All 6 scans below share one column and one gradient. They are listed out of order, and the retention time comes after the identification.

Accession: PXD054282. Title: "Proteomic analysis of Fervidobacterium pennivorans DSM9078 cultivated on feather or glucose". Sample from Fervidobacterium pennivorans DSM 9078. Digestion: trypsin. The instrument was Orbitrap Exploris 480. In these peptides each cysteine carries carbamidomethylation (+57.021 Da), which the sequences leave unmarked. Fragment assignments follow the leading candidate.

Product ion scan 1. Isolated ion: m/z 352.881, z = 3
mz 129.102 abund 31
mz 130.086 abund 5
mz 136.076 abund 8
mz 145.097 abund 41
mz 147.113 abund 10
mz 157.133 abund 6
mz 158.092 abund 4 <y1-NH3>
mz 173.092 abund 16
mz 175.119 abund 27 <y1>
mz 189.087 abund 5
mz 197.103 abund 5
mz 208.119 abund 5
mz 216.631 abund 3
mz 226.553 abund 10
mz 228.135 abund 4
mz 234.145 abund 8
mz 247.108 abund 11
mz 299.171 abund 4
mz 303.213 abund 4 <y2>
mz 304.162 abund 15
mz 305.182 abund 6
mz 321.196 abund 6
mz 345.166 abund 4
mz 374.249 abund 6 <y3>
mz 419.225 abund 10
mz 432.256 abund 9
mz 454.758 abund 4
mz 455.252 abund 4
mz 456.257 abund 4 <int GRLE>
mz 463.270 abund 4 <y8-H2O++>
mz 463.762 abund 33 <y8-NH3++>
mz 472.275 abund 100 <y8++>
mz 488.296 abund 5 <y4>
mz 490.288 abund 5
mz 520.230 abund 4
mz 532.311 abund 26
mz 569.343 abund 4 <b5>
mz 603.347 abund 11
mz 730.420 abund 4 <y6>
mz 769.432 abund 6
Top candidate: IGRLENAKR
Reliability: almost certain, 99%
Probably co-isolated: TALNASK (2+, m/z 352.70): 147.113 = y1, 173.092 = b2, 234.145 = y2, 305.182 = y3, 419.225 = y4, 532.311 = y5, 603.347 = y6
Recorded at 14.0 min

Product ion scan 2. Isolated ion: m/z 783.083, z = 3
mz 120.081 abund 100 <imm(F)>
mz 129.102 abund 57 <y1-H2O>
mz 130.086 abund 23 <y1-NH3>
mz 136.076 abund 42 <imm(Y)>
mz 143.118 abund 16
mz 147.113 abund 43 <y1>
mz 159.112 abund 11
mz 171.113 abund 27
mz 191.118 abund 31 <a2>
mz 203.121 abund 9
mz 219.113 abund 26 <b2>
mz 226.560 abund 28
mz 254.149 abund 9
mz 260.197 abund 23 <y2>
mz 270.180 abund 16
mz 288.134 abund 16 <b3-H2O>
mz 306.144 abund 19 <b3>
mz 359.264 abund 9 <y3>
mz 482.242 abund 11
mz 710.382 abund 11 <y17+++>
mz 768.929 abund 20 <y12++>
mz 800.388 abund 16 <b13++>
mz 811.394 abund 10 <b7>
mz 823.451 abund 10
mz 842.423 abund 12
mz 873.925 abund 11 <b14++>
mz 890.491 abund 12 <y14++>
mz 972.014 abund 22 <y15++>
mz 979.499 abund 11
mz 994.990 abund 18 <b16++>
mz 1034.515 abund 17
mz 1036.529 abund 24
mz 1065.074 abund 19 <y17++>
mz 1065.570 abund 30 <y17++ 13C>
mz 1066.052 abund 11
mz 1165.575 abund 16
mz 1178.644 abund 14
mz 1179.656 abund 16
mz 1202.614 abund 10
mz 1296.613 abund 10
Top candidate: FASVYKDFREIDQFIEVIK
Reliability: almost certain, 99%
Recorded at 95.9 min

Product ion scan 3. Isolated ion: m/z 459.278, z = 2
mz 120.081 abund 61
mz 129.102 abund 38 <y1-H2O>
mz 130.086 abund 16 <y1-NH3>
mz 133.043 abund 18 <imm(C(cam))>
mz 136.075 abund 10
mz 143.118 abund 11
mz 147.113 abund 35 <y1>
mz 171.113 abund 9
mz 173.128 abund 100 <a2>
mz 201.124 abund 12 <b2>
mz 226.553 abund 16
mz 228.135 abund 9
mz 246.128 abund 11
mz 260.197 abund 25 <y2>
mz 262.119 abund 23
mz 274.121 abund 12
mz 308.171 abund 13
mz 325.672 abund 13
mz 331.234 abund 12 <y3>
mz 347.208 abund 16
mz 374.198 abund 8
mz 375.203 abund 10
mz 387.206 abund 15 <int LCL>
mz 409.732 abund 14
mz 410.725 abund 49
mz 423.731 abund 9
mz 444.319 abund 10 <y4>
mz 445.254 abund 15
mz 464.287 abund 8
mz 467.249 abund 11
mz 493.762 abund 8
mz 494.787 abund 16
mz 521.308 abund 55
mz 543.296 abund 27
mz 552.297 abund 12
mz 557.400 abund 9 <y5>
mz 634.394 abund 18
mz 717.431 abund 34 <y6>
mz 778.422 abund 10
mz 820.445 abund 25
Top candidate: SLCLLALK
Reliability: almost certain, 99%
Recorded at 70.0 min

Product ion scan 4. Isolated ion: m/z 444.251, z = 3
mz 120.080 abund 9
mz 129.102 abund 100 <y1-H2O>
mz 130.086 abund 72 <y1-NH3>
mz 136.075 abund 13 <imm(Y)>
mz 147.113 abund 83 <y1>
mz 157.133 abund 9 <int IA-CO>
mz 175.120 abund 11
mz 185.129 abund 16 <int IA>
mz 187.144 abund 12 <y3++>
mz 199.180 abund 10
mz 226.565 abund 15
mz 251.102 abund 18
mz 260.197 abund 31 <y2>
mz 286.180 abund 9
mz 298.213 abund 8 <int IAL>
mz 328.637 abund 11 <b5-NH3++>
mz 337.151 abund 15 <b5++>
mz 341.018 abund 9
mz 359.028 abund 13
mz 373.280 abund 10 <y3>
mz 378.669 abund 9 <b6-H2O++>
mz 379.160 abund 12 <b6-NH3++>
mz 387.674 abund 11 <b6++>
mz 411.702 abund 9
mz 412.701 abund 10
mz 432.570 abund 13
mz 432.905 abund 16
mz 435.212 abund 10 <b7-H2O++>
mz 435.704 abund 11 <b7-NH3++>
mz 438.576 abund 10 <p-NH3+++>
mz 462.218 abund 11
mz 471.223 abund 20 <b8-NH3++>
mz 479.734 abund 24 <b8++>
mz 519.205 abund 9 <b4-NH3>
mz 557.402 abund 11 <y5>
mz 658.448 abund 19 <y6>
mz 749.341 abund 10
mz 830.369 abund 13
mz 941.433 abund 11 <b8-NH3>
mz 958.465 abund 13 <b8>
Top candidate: KDYEHTIALLK
Reliability: almost certain, 99%
Recorded at 39.4 min

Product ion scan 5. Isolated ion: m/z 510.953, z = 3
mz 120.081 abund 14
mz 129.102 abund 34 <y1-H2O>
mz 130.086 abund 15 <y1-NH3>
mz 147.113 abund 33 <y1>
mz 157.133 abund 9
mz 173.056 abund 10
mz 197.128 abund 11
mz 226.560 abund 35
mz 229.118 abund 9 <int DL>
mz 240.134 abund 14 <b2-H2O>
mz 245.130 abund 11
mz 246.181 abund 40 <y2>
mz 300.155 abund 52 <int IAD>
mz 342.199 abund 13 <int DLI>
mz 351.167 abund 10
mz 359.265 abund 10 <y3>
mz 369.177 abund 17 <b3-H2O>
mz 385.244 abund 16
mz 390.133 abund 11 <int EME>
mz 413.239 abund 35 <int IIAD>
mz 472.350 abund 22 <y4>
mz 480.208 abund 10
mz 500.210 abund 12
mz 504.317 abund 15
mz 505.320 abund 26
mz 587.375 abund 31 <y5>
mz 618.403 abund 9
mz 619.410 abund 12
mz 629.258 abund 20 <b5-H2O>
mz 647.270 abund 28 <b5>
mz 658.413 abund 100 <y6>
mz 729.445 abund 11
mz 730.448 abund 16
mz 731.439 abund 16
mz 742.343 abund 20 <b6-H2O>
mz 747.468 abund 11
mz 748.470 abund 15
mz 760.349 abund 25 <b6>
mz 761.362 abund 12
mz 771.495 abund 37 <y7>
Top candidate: EKEMEIIADLIVK
Reliability: almost certain, 99%
Recorded at 85.2 min

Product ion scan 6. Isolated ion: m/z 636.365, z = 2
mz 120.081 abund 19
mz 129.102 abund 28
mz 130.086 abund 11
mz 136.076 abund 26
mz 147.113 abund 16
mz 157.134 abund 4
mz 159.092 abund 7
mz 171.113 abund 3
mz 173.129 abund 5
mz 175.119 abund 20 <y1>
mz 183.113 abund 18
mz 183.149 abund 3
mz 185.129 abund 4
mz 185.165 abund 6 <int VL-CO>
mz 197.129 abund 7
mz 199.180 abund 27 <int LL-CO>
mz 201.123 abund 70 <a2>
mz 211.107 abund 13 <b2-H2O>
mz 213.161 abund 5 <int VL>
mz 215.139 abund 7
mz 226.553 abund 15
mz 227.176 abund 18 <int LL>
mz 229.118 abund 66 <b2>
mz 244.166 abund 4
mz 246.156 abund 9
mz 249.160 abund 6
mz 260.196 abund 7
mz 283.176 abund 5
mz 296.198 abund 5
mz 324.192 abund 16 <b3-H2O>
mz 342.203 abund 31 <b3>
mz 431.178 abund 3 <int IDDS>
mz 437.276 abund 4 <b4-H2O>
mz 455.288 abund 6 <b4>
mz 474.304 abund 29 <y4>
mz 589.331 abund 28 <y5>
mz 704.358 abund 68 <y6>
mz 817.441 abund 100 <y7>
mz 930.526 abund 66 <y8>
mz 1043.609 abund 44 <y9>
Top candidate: EVLLIDDSIVR
Reliability: almost certain, 99%
Recorded at 78.0 min